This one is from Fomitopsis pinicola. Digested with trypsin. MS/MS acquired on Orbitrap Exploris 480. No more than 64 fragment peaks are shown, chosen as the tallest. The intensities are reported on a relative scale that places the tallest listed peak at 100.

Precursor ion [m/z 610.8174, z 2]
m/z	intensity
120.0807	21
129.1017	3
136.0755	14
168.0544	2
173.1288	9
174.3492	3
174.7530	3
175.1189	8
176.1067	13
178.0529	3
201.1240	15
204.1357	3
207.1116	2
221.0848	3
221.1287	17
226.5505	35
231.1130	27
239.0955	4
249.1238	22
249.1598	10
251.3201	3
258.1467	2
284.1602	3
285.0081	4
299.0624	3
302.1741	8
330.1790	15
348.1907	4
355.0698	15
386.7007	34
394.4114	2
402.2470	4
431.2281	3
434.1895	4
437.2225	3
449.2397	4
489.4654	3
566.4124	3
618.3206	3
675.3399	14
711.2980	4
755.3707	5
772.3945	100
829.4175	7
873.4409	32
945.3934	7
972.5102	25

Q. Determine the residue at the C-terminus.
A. The residue is arginine (R).

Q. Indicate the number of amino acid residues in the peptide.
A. 11 residues long.

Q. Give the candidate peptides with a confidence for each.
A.
1) FTVTPGSEQVR (prob. 0.99)

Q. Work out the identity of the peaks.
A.
* 120.0807 = Imm-F
* 173.1288 = internal-TV-CO
* 175.1189 = y1
* 201.1240 = internal-TV
* 221.1287 = a2
* 231.1130 = b2-H2O
* 249.1238 = b2
* 330.1790 = b3-H2O
* 348.1907 = b3
* 386.7007 = y7^2
* 402.2470 = y3
* 431.2281 = b4-H2O
* 437.2225 = y8^2
* 449.2397 = b4
* 618.3206 = y5
* 675.3399 = y6
* 755.3707 = y7-NH3
* 772.3945 = y7
* 873.4409 = y8
* 972.5102 = y9

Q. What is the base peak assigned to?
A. m/z 772.3945 = y7; the last 7 residues (PGSEQVR), charge 1+.

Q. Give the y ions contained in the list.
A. y1, y3, y5, y6, y7, y8 and y9.